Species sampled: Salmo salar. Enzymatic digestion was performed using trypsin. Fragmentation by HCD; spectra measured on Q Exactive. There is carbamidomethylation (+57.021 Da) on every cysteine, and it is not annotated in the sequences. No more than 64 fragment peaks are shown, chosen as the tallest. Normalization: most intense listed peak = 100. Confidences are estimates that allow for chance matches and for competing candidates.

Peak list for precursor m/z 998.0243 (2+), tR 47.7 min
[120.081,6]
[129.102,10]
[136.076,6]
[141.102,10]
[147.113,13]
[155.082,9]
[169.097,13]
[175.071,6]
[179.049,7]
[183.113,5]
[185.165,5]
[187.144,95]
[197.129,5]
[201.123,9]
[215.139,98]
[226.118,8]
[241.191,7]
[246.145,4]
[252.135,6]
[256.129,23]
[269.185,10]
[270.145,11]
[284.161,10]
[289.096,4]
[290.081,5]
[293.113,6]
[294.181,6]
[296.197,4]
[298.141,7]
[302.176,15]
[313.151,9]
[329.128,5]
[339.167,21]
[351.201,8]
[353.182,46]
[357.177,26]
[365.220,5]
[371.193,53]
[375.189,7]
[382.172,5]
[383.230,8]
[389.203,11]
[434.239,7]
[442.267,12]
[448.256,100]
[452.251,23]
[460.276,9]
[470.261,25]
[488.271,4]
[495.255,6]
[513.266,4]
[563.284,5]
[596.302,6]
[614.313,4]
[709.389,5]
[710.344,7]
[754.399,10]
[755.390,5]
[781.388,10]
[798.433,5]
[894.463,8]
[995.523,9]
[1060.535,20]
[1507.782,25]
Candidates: {"TISSVPAGSSLTLAFDPGFK": "99%"}
Modifications: none
Chemical formula: C91H143N21O29
Calculated monoisotopic mass: 1994.0361 Da
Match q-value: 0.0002
Protein's organism: Salmo salar
Observed mass: 1994.034 Da
Ion assignments: 120.081 is Imm-F, 129.102 is y1-H2O, 141.102 is internal PA-CO, 147.113 is y1, 155.082 is internal PG, 169.097 is internal PA, 175.071 is internal SS, 183.113 is internal IS-H2O, 187.144 is a2, 197.129 is b2-H2O, 201.123 is internal IS, 215.139 is b2, 226.118 is internal PAG, 284.161 is b3-H2O, 294.181 is y2, 313.151 is internal PAGS, 351.201 is y3, 371.193 is b4-H2O, 389.203 is b4, 448.256 is y4, 460.276 is a5, 470.261 is b5-H2O, 488.271 is b5, 513.266 is internal PAGSSL, 563.284 is y5, 710.344 is y6, 754.399 is y15²⁺, 781.388 is y7, 894.463 is y8, 995.523 is y9, 1507.782 is y15